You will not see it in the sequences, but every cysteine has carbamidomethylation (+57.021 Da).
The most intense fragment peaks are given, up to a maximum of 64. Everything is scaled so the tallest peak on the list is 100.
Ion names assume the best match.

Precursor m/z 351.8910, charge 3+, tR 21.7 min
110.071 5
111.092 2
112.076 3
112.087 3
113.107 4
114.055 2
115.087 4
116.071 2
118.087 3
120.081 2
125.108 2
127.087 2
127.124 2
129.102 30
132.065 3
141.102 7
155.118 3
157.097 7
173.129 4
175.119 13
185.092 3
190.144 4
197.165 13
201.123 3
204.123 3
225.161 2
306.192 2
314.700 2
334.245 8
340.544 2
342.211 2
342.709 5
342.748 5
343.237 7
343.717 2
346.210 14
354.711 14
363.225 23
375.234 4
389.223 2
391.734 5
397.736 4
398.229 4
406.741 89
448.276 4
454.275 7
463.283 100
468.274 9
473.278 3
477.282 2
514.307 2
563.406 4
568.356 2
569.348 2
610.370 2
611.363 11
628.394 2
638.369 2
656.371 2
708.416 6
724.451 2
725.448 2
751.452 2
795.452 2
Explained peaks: [(175.119, "y1 +R"), (375.234, "y3 +SL"), (628.394, "y5 +PR"), (314.700, "y5²⁺"), (725.448, "y6 +P"), (363.225, "y6²⁺"), (406.741, "y7²⁺ +S"), (463.283, "y8²⁺ +I"), (514.307, "y4-NH3"), (610.370, "y5-H2O"), (611.363, "y5-NH3"), (708.416, "y6-NH3"), (354.711, "y6-NH3²⁺"), (795.452, "y7-NH3"), (397.736, "y7-H2O²⁺"), (398.229, "y7-NH3²⁺"), (454.275, "y8-H2O²⁺"), (225.161, "b2-NH3"), (346.210, "precursor-NH3³⁺"), (157.097, "int. SP-CO"), (173.129, "int. IS-CO"), (185.092, "int. SP"), (201.123, "int. IS"), (112.087, "immonium R-NH3")]
Assignment: KISPPRSLR, probability 99%
Mods: none | Calculated mass: 1052.6455 Da | Backbone bonds with an ion: 6 of 8 | Protein: Kinesin-like protein KIF1B (KIF1B, O60333) | Position in protein: 1414-1422 | Measured neutral mass: 1052.651 Da

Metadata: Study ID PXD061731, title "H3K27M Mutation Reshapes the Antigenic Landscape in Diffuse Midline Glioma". The analysed material came from Homo sapiens. Conditions of this sample: strain: BT245; material: cells; genotype: H3K27M knockout (mutant H3F3A allele disrupted); health: diffuse midline glioma, H3K27-altered; treatment: untreated; medium: tumour stem medium; extract: HLA class I immunoprecipitation (W6/32). Digestion: none; peptides measured without protease treatment. The peptide ions were fragmented by HCD; the mass spectrometer was Orbitrap Exploris 480.